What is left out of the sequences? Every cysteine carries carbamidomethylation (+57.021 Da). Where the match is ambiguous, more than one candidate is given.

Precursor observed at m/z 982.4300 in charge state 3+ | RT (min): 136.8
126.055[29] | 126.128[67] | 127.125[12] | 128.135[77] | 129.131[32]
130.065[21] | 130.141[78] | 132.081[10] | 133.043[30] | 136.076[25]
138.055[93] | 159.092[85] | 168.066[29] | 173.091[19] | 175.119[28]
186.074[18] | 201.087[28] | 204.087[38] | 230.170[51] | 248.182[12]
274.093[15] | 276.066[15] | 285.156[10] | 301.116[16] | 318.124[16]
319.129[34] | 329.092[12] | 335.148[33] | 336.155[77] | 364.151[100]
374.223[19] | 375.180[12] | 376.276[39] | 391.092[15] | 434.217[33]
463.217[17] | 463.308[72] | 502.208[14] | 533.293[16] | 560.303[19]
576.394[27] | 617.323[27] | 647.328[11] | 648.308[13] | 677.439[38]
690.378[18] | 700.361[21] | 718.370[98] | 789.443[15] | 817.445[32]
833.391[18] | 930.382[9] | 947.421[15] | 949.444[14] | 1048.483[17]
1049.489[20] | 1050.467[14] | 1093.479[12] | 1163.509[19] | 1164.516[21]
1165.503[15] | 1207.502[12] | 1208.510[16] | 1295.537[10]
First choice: VLYRGSWGTVCDDSWDTNDANVVCR
Confidence in the match: very likely, 90%
Mass error: -6.3 ppm; Share of listed intensity explained: 30%; Bond coverage: 12 of 24; Protein match: Scavenger receptor cysteine-rich domain-containing protein DMBT1 (DMBT1, Q9UGM3)
Peak assignments:
- imm(C(cam)), 133.043
- imm(Y), 136.076
- imm(W), 159.092
- y1, 175.119
- int(ANV), 285.156
- int(NDA), 301.116
- y2-NH3, 318.124
- y2, 335.148
- int(CDD), 391.092
- y3, 434.217
- y4, 533.293
- b10²⁺, 560.303
- y5, 647.328
- y6, 718.370
- y7, 833.391
- y8, 947.421
- y9, 1048.483
- y9 iso1, 1049.489
- y10, 1163.509
- y10 iso1, 1164.516
- y21²⁺, 1207.502

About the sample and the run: Sample organism: Homo sapiens. Recorded for this sample: material: induced sputum supernatant. Peptide fragmentation: HCD.